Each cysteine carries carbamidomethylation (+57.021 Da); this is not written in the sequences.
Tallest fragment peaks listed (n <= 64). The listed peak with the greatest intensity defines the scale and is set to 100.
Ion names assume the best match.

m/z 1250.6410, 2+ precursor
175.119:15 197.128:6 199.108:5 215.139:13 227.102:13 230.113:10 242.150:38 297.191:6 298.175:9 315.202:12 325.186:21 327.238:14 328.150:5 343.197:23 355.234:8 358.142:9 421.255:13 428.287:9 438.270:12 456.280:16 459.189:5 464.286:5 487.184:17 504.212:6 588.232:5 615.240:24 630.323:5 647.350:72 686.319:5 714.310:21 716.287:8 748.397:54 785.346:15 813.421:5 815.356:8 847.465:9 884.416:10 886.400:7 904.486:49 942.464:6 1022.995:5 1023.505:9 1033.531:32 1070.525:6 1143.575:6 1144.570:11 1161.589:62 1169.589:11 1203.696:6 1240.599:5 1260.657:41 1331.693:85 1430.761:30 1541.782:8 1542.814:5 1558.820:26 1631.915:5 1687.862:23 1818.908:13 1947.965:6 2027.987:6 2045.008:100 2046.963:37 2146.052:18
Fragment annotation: 2045.008: y18, 1331.693: y12, 647.350: y5, 1161.589: y10, 748.397: y6, 904.486: y8, 1260.657: y11, 242.150: b3, 1033.531: y9, 1430.761: y13, 1558.820: y14, 615.240: int. PEMEQ, 1687.862: y15, 714.310: int. PEMEQV, 2146.052: y19, 487.184: int. PEME, 456.280: b5, 175.119: y1, 327.238: a4, 421.255: y3, 227.102: int. PE, 1818.908: y16, 215.139: int. IT, 438.270: b5-H2O, 1144.570: y10-NH3, 1169.589: b11, 298.175: int. VTP, 358.142: int. PEM, 1023.505: y18 2+ iso1, 847.465: y7, 428.287: a5, 1541.782: y14-NH3, 355.234: b4, 197.128: int. IT-H2O, 1070.525: b10, 1143.575: y10-H2O, 2027.987: y18-NH3, 942.464: b9, 199.108: int. TP, 1022.995: y18 2+, 813.421: b8, 630.323: y5-NH3, 459.189: int. TPEM, 328.150: int. TPE
Possible sequences:
1. AGLITPEMEQVAVQEGVTPEFVR | confident
Chemical formula: C110H178N28O36S
Calculated monoisotopic mass: 2499.2679 Da
Precursor mass error: -0.2 ppm
Matched intensity: 82%
Bonds covered: 17 of 22
Neutral mass: 2499.267 Da
Residues the ladder does not order: A1-L3, P6-E7, P19-E20, F21-V22

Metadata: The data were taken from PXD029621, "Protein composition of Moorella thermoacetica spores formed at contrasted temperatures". Sample from Moorella thermoacetica ATCC 39073. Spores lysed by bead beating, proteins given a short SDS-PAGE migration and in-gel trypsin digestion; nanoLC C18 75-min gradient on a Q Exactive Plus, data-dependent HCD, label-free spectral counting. Sample conditions: strain: ATCC 39073; material: spores; treatment: sporulation at 55 °C; medium: meat liver agar; extract: total spore protein extract. Digestion: trypsin. The measurements used Exactive Plus as the mass spectrometer and HCD for fragmentation.